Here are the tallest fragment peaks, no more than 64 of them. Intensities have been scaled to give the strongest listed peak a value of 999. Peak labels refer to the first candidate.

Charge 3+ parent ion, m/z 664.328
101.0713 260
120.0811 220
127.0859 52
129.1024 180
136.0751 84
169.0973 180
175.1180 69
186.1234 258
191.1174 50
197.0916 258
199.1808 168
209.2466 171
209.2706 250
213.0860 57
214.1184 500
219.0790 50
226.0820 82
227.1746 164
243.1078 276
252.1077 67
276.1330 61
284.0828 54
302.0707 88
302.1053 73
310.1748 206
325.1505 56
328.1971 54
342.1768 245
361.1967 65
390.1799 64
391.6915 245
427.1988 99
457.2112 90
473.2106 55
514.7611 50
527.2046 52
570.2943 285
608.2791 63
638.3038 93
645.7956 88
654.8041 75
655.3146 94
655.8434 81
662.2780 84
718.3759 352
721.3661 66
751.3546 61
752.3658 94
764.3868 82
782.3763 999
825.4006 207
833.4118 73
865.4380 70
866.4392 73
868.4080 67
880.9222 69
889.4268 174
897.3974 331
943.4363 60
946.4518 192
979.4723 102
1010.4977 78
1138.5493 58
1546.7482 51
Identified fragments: 101.0713 [imm. Q], 120.0811 [imm. F], 129.1024 [y1-H2O], 136.0751 [imm. Y], 186.1234 [a2], 197.0916 [b2-NH3], 213.0860 [int DP], 214.1184 [b2], 243.1078 [int NQ], 252.1077 [int NH], 276.1330 [int QF], 310.1748 [y2], 325.1505 [b3-NH3], 342.1768 [b3], 391.6915 [y6²⁺], 457.2112 [y3], 570.2943 [y4], 638.3038 [y10²⁺], 718.3759 [y6-CH4SO], 782.3763 [y6], 825.4006 [y13²⁺], 880.9222 [y14-NH3²⁺], 889.4268 [y14²⁺], 897.3974 [y7], 946.4518 [y15²⁺], 1138.5493 [y9]
Match: VNQFLNHQIDPDLM(ox)YK
Estimated confidence: 0.99
Modifications: oxidation on M14
Intensity explained: 64%
Backbone bonds with an ion: 10 of 15
Neutral mass: 1989.962 Da
Order taken from the database: F4-N6, Q8-I9, P11-D12, Y15-K16

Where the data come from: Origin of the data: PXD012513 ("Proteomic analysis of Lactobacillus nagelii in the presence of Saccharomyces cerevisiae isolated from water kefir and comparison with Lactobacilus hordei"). Label-free proteomics of water kefir lactic acid bacteria (Lactobacillus nagelii and Lactobacillus hordei) grown alone or in co-culture with Saccharomyces cerevisiae, to predict metabolic exchange between bacteria and yeast. Cultures were grown in water kefir medium for 10 h in triplicate; this dataset holds a single-culture L. hordei run. The sample: organism: Liquorilactobacillus hordei; strain: TMW 1.1822; material: whole culture cells; treatment: none (single culture); time: 10 hour; medium: water kefir medium. The protease here was trypsin. Mass spectrometer: Q Exactive HF. Fragmentation method: HCD.